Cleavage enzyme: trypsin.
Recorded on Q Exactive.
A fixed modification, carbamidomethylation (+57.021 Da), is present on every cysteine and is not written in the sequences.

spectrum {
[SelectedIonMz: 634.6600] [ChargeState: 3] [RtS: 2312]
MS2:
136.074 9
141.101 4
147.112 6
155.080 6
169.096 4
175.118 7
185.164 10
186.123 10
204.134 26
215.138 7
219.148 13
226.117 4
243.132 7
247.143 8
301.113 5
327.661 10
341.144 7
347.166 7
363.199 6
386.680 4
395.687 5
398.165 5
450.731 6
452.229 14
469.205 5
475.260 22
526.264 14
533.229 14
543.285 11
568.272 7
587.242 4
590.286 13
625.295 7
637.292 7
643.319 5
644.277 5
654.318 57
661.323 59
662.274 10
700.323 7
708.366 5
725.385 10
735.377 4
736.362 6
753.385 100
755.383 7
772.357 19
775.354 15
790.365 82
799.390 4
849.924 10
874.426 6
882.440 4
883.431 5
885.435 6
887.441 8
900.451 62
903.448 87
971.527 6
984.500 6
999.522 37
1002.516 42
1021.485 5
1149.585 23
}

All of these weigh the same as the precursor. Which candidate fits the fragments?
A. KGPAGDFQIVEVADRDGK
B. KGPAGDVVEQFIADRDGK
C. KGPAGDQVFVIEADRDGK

Answer: C

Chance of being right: 99%
Fragment matches: 753.385 -> b8; 903.448 -> y8; 790.365 -> y7; 900.451 -> b9; 661.323 -> y6; 654.318 -> b7; 1002.516 -> y9; 999.522 -> b10; 204.134 -> y2; 1149.585 -> y10; 475.260 -> y4; 772.357 -> y7-H2O; 526.264 -> b6; 452.229 -> y8(2+); 219.148 -> int(VF-CO); 590.286 -> y5; 849.924 -> b16(2+); 327.661 -> b7(2+); 186.123 -> b2; 247.143 -> int(VF); 887.441 -> y17(2+); 637.292 -> b7-NH3; 243.132 -> int(IE); 341.144 -> int(PAGD); 215.138 -> int(IE-CO); 568.272 -> int(PAGDQV); 147.112 -> y1; 971.527 -> a10; 885.435 -> y8-H2O; 155.080 -> int(GP); 450.731 -> b9(2+); 736.362 -> b8-NH3; 984.500 -> y9-H2O; 469.205 -> int(PAGDQ); 395.687 -> y7(2+); 883.431 -> b9-NH3; 643.319 -> y6-H2O; 301.113 -> int(GDQ); 169.096 -> b2-NH3; 735.377 -> b8-H2O; 386.680 -> y7-H2O(2+); 226.117 -> int(GPA); 882.440 -> b9-H2O